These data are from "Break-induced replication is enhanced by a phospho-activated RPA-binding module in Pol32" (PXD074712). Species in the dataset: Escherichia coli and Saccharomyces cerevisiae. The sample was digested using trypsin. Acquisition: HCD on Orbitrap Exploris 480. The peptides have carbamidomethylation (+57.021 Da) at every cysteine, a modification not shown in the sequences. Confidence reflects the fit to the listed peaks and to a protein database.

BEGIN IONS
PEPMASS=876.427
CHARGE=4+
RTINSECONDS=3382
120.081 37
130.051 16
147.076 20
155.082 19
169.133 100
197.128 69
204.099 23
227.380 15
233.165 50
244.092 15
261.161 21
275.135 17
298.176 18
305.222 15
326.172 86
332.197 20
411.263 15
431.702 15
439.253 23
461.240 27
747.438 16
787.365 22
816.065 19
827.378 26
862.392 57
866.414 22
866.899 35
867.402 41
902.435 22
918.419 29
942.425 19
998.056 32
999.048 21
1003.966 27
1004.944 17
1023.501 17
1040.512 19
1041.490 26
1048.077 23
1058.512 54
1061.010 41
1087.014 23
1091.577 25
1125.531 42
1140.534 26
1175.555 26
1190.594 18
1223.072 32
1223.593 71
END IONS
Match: FLAETDQGPVPVEITAVEDDHVVVDGNHMLAGQ
ID confidence: 90%
Monoisotopic mass: 3501.6722 Da | Matched intensity: 44% | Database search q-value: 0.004 | Source protein: FKBP-type peptidyl-prolyl cis-trans isomerase SlyD (slyD, P0A9L1) | Neutral mass: 3501.679 Da
Marked peaks: 120.08 F immonium | 130.05 y1-NH3+ | 147.08 y1+ | 204.10 y2+ | 233.17 a2+ | 261.16 b2+ | 275.14 y3+ | 326.17 int PVE | 332.20 b3+ | 439.25 int PVEI | 461.24 b4+ | 787.37 b7-H2O+ | 827.38 y8+ | 862.39 b8+ | 942.43 y9+ | 1003.97 y19++ | 1040.51 b10-H2O+ | 1041.49 y10+ | 1058.51 b10+ | 1140.53 y11+ | 1223.07 y23++